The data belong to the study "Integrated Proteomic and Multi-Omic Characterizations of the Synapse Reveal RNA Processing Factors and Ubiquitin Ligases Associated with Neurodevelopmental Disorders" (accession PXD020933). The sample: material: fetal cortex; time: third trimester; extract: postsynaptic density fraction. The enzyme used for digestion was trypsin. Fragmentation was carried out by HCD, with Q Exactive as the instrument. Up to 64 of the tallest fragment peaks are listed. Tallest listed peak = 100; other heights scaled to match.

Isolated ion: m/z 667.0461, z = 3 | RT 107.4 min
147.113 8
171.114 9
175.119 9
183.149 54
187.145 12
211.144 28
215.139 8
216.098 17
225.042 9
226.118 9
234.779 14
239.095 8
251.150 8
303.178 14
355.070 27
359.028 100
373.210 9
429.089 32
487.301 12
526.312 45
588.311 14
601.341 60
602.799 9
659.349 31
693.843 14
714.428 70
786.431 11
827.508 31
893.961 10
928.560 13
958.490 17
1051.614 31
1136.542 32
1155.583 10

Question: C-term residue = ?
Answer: R (arginine).

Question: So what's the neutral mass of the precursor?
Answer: 1998.116 Da = 3 × (m/z − 1.00728).

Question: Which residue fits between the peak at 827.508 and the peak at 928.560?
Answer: With a residue mass of 101.048, threonine (T) matches the gap of 101.052.

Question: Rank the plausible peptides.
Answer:
* TNVKETIGDLTILNAQLR, probability 99%

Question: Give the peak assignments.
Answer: {"y1": 175.119, "b2": 216.098, "y4": 487.301, "y5": 601.341, "y6": 714.428, "b7": 786.431, "y7": 827.508, "y8": 928.560, "b9": 958.490, "b11-17": 1155.583}

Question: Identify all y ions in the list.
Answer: y1, y4, y5, y6, y7 and y8.